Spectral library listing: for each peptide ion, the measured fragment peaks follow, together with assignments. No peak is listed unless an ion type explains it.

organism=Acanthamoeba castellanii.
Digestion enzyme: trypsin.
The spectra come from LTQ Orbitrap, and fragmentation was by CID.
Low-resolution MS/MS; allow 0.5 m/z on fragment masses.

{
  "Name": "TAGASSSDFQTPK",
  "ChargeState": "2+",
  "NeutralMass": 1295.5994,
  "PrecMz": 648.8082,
  "masses": [301.17,345.23,562.88,620.45,639.67,822.52,823.43,909.56,934.43,996.58,997.60,1053.58,1124.63,1125.58],
  "heights": [100,144,99,111,999,197,84,181,88,463,134,89,201,102],
  "ion": ["b4","y3","y11(2+)","y5","p-H2O(2+)","y7","y7 M+1","y8","b10-H2O","y9","y9 M+1","b11","y11","y11 M+1"]
}
Posterior probability: 0.99

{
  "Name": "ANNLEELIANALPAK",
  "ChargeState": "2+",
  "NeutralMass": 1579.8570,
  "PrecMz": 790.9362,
  "masses": [315.30,428.26,595.33,613.36,684.53,755.67,756.50,766.38,767.41,781.72,797.56,897.68,910.65,968.57,1039.75,1153.55,1154.65,1168.66,1266.61,1267.69],
  "heights": [842,463,176,538,906,248,297,185,248,257,166,242,302,156,205,654,516,154,999,407],
  "ion": ["y3","y4","y6-H2O","y6","y7","y14(2+)","a7","b7-H2O","b7-NH3","p-H2O(2+)","y8","b8","y9","b9","y10","b11","b11 M+1","y11","b12","b12 M+1"]
}
Posterior probability: 0.99